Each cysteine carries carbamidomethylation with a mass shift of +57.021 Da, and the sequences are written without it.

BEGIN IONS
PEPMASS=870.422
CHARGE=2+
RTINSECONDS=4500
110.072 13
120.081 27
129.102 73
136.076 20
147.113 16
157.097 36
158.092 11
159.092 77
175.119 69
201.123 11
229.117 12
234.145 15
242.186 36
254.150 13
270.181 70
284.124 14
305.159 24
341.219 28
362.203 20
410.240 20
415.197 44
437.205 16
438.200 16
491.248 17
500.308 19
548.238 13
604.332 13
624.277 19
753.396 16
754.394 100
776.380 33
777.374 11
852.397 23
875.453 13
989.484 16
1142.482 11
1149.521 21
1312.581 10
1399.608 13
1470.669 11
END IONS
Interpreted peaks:
- 147.113: y1
- 234.145: y2
- 362.203: y4
- 491.248: y5
- 604.332: y6
- 776.380: y8
- 875.453: y9
- 989.484: y10
- 1149.521: y11
- 1312.581: y12
- 1399.608: y13
- 1470.669: y14
- 157.097: b1
- 270.181: b2
- 341.219: b3
- 410.240: b4-18
- 129.102: a1
- 242.186: a2
- 201.123: DI-28 internal
- 229.117: DI internal
- 136.076: immonium Y
Proposed peptide: [Carbamyl]-LIASYCNVGDIEGASK 99%
Calculated monoisotopic mass: 1738.8196 Da
Protein match: Leucine-rich PPR motif-containing protein, mitochondrial (LRPPRC, P42704)
Location: 203-218
Measured neutral mass: 1738.829 Da
Order taken from the database: G9-D10, G13-A14

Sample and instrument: Sample origin: Homo sapiens. Recorded for this sample: material: liver tissue; method: LC-MS/MS, Q Exactive HF. The digestion used trypsin. Spectra were acquired by HCD fragmentation.